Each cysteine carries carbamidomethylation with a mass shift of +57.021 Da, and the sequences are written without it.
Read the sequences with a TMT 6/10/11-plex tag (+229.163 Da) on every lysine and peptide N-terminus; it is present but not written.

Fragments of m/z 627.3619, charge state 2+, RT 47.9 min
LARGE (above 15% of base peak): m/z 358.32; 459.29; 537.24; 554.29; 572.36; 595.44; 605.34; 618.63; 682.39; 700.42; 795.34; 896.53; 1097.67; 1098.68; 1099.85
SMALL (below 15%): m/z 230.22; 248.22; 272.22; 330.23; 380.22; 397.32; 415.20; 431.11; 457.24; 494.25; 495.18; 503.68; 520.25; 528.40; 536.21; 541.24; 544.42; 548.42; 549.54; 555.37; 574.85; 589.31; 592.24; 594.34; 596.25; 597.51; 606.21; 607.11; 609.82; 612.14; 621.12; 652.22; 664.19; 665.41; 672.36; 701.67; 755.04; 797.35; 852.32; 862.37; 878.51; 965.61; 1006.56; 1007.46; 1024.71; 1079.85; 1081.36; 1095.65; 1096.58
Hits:
1. QTIQPPANR, 99%
Calculated mass: 1252.7091 Da
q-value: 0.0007
Observed mass: 1252.709 Da
Annotated peaks: 272.22 is y2-NH3, 330.23 is a1, 358.32 is b1, 457.24 is y4, 459.29 is b2, 537.24 is y5-NH3, 544.42 is a3, 554.29 is y5, 572.36 is b3, 618.63 is precursor-H2O++, 665.41 is y6-NH3, 682.39 is y6, 700.42 is b4, 795.34 is y7, 797.35 is b5, 878.51 is y8-H2O, 896.53 is y8, 965.61 is b7

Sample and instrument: Species: Paratrimastix pyriformis. Experimental condition: material: cells; tmt channels: differential centrifugation subcellular fractions (LOPIT). The proteins had been digested by trypsin. MS instrument: Orbitrap Fusion | fragmentation: CID. Fragment tolerance: 0.5 m/z.